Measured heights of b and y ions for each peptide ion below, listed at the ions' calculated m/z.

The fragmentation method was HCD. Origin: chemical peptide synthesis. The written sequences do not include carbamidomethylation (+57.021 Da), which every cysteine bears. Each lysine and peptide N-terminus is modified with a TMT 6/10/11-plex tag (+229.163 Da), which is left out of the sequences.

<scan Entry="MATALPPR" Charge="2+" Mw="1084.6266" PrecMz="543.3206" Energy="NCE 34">
<mz>717.417 604.333 725.430 369.224 175.119 361.211 432.248 533.295 654.393 272.172 553.346 482.309 814.469</mz>
<intensity>999 629 310 290 250 230 140 140 120 70 70 40 40</intensity>
<annotation>"b5" "b4" "y7" "y3" "y1" "b1" "b2" "b3" "y6" "y2" "y5" "y4" "b6"</annotation>
</scan>

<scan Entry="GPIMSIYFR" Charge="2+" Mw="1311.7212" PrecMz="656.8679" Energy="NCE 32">
<mz>175.119 828.485 715.401 991.548 287.192 1026.544 628.369 1138.617 497.328 685.367 816.407 322.187 485.251 598.335 384.244 513.776</mz>
<intensity>999 909 689 669 609 559 340 330 230 190 180 120 100 50 30 30</intensity>
<annotation>"y1" "b6" "b5" "b7" "b1" "y8" "b4" "b8" "b3" "y5" "y6" "y2" "y3" "y4" "b2" "y8++"</annotation>
</scan>

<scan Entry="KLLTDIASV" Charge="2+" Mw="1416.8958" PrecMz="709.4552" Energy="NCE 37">
<mz>515.339 571.881 607.400 205.118 650.916 1029.671 457.826 587.428 118.086 813.596 1142.755</mz>
<intensity>999 200 200 50 50 40 30 20 10 10 10</intensity>
<annotation>"b5++" "b6++" "b7++" "y2" "b8++" "b5" "b4++" "b1" "y1" "b3" "b6"</annotation>
</scan>

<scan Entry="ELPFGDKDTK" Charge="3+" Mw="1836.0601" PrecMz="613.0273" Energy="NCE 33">
<mz>683.393 475.308 680.879 472.297 359.213 477.323 739.935 888.466 561.332 376.276 592.350 634.866 731.403 623.366 716.418 532.821 773.440 1365.778</mz>
<intensity>999 919 500 470 440 390 390 370 120 70 70 60 50 40 40 30 10 10</intensity>
<annotation>"y8++" "y4++" "b8++" "b2" "b1" "y2" "y9++" "b6" "y6++" "y1" "y3" "y7++" "b9++" "b7++" "b4" "y5++" "b5" "y8"</annotation>
</scan>

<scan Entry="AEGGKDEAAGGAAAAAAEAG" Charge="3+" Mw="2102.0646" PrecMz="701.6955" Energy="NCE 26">
<mz>701.372 843.447 878.965 807.928 772.409 914.484 736.891 644.351 672.862 979.005 147.076 508.792 608.832 276.119 573.314</mz>
<intensity>999 220 180 170 130 100 90 40 30 30 20 20 20 10 10</intensity>
<annotation>"b11++" "b15++" "b16++" "b14++" "b13++" "b17++" "b12++" "b9++" "b10++" "b18++" "y2" "b6++" "b8++" "y3" "b7++"</annotation>
</scan>

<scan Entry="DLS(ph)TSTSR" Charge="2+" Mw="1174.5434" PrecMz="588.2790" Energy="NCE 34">
<mz>175.119 345.197 551.278 458.281 262.151 450.231 363.199</mz>
<intensity>999 919 839 350 290 250 240</intensity>
<annotation>"y1" "b1" "y5" "b2" "y2" "y4" "y3"</annotation>
</scan>